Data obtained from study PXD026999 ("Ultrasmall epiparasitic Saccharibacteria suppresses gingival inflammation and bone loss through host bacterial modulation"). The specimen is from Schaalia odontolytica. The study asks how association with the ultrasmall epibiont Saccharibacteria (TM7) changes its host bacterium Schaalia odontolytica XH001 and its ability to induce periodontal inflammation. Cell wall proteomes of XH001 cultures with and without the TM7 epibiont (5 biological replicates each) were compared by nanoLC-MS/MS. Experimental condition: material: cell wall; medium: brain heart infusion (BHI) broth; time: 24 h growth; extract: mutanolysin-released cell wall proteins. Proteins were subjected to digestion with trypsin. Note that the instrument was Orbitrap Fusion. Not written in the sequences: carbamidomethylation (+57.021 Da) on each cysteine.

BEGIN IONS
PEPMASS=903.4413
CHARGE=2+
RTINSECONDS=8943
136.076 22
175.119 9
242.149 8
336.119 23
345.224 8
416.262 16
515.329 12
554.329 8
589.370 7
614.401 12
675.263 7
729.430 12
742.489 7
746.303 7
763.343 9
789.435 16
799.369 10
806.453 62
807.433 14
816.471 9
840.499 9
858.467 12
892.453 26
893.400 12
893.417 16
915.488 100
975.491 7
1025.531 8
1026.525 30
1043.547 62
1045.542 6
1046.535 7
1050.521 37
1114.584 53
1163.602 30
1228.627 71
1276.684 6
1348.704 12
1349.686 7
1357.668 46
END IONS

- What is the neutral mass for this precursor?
  In daltons, 1804.868, from (m/z − 1.00728) × 2.

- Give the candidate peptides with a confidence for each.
  GDYLENAQGEDVVAGIR
Reliability: 0.99

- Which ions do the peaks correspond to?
  y1+ 175.119
y3+ 345.224
y4+ 416.262
y5+ 515.329
y6+ 614.401
y7+ 729.430
y8+ 858.467
y9+ 915.488
y10+ 1043.547
y11+ 1114.584
y12+ 1228.627
y13+ 1357.668
b3+ 336.119
y10-H2O+ 1025.531
y10-NH3+ 1026.525
b6-NH3+ 675.263
b7-NH3+ 746.303
internal-AGI 242.149
imm(Y) 136.076

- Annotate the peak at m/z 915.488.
  The signal at m/z 915.488 corresponds to y9+, namely the last 9 residues (GEDVVAGIR), charge 1+.